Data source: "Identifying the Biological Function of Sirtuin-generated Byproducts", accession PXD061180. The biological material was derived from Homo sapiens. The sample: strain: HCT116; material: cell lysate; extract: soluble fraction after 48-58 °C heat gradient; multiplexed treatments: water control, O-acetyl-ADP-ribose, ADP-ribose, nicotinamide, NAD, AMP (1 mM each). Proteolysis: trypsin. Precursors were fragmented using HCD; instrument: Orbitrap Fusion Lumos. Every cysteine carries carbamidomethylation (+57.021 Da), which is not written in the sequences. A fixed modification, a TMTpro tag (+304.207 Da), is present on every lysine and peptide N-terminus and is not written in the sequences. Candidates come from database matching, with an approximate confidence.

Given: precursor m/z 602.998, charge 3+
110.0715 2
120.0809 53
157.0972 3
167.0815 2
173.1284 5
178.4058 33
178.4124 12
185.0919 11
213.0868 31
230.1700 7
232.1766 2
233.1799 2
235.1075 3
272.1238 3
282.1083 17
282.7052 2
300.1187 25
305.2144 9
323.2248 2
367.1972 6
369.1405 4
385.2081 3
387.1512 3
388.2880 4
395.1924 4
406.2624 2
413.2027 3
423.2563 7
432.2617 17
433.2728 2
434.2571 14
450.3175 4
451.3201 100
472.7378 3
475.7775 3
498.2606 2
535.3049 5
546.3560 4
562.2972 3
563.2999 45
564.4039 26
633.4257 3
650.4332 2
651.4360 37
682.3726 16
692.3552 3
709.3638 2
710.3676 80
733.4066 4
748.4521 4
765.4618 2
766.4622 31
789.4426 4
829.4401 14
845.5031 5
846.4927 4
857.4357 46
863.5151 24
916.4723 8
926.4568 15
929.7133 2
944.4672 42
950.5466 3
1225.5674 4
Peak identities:
- 451.3201: y1
- 564.4039: y2
- 282.7052: y2^2
- 651.4360: y3
- 766.4622: y4
- 863.5151: y5
- 432.2617: y5^2
- 950.5466: y6
- 475.7775: y6^2
- 434.2571: b1
- 563.2999: b2
- 710.3676: b3
- 857.4357: b4
- 944.4672: b5
- 633.4257: y3-H2O
- 748.4521: y4-H2O
- 845.5031: y5-H2O
- 846.4927: y5-NH3
- 423.2563: y5-H2O^2
- 692.3552: b3-H2O
- 926.4568: b5-H2O
- 1225.5674: b8-H2O
- 406.2624: a1
- 535.3049: a2
- 682.3726: a3
- 829.4401: a4
- 916.4723: a5
- 157.0972: internal SP-CO
- 167.0815: internal SP-H2O
- 185.0919: internal SP
- 213.0868: internal PD
- 235.1075: internal FS
- 282.1083: internal SPD-H2O
- 300.1187: internal SPD
- 387.1512: internal SPDS
- 413.2027: internal PDSL
- 120.0809: F immonium
- 305.2144: intact tag
Peptide: EEFFSPDSLK
ID confidence: 99%
Chemical formula: C71[13C]14H129N13[15N]4O25
Share of listed intensity explained: 86%
Backbone bonds with an ion: 9 of 9
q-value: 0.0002
Source protein: Zinc finger and BTB domain-containing protein 5 (ZBTB5, O15062)
Location: 230-239
Measured neutral mass: 1805.972 Da